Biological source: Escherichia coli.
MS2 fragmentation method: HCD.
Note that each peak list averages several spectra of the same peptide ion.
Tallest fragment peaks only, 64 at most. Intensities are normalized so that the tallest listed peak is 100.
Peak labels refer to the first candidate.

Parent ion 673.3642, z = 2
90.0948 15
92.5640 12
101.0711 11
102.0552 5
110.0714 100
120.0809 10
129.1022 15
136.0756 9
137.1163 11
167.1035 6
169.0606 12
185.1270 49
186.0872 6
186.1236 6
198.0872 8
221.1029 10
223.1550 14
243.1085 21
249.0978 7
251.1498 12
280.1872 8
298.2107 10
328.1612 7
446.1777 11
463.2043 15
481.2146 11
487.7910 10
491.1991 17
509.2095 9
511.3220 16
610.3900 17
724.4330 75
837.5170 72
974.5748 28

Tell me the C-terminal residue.
Arginine [R].

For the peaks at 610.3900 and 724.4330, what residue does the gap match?
The spacing comes out at 114.0430. That corresponds to asparagine (N), residue mass 114.0429.

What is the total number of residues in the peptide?
Peptide length = 12 residues.

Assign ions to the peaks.
185.1270 [y1 +R[+10.0083]]; 298.2107 [y2 +L]; 511.3220 [y4 +NV]; 610.3900 [y5 +V]; 724.4330 [y6 +N]; 837.5170 [y7 +L]; 974.5748 [y8 +H]; 487.7910 [y8++]; 509.2095 [b5]; 169.0606 [b2-H2O]; 491.1991 [b5-H2O]; 102.0552 [a1]; 481.2146 [a5]; 186.0872 [internal-GQ]; 223.1550 [internal-HL-CO]; 243.1085 [internal-GGQ]; 251.1498 [internal-HL]; 328.1612 [internal-NVN]; 101.0711 [imm Q]; 110.0714 [imm H]

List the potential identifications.
EGGQHLNVNVLR[+10.0083] (confidence 99%)

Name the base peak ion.
It is imm H at m/z 110.0714: the immonium ion of histidine.

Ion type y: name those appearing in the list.
y1, y2, y4, y5, y6, y7 and y8.

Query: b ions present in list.
b5.